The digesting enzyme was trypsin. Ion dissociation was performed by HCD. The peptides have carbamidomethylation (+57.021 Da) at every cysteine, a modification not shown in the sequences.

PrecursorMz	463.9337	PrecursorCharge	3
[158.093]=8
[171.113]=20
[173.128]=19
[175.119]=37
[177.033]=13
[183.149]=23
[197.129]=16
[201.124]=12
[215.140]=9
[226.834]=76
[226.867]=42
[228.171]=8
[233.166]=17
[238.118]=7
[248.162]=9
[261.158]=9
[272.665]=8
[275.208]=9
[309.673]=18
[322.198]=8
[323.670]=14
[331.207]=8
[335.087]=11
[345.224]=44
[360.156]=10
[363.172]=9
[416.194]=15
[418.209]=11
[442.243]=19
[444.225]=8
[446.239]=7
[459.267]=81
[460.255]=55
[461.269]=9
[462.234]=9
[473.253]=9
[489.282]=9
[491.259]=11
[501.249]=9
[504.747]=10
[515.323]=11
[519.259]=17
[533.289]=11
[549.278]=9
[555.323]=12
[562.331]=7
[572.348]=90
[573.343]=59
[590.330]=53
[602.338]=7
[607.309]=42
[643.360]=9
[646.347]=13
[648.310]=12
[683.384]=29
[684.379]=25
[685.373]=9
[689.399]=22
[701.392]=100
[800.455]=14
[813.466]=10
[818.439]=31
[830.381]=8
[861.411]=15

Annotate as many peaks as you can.
- 701.39: y6
- 572.35: y5
- 459.27: y4
- 590.33: b6
- 345.22: y3
- 175.12: y1
- 818.44: b8
- 683.38: y6-H2O
- 689.40: b7
- 171.11: internal-GI
- 173.13: internal-TV-CO
- 442.24: y4-NH3
- 800.46: y7
- 555.32: y5-NH3
- 201.12: internal-TV
- 489.28: b5
- 158.09: y1-NH3
- 228.17: b2
- 562.33: a6

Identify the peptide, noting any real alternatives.
VKGGFTVELNGIR
Confidence in the match: firm, 99%